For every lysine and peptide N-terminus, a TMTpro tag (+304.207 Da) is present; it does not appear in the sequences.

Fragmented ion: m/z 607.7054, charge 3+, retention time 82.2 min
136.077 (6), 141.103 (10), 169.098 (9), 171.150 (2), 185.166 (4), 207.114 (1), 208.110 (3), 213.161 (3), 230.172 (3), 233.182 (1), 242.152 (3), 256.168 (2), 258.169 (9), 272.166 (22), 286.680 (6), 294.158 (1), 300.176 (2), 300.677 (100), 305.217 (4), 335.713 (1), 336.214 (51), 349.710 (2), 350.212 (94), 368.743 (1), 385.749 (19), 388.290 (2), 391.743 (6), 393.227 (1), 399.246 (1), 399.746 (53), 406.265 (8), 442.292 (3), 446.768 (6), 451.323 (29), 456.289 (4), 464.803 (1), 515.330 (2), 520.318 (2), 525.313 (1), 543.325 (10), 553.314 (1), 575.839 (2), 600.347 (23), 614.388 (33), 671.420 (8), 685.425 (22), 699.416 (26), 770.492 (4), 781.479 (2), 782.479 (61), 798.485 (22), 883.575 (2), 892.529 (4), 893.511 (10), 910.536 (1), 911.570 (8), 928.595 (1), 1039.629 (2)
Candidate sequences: {"THGVVIQPAYK": "99%"}
Mods: only the fixed ones
Error: +7.6 ppm
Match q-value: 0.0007
Taxon: Mus musculus
Peak assignments: 451.323 = y1, 614.388 = y2, 685.425 = y3, 782.479 = y4, 391.743 = y4++, 910.536 = y5, 406.265 = b1, 543.325 = b2, 272.166 = b2++, 600.347 = b3, 300.677 = b3++, 699.416 = b4, 350.212 = b4++, 798.485 = b5, 399.746 = b5++, 911.570 = b6, 456.289 = b6++, 1039.629 = b7, 520.318 = b7++, 893.511 = y5-NH3, 525.313 = b2-H2O, 515.330 = a2, 671.420 = a4, 770.492 = a5, 883.575 = a6, 141.103 = int PA-CO, 169.098 = int PA, 185.166 = int VI-CO, 213.161 = int VI, 242.152 = int IQ, 256.168 = int GVV, 294.158 = int HGV, 393.227 = int HGVV, 136.077 = imm Y, 305.217 = intact tag

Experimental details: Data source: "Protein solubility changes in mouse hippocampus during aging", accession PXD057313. The sample is from Mus musculus. Enzyme: trypsin. Mass spectrometer Orbitrap Exploris 480, fragmentation HCD.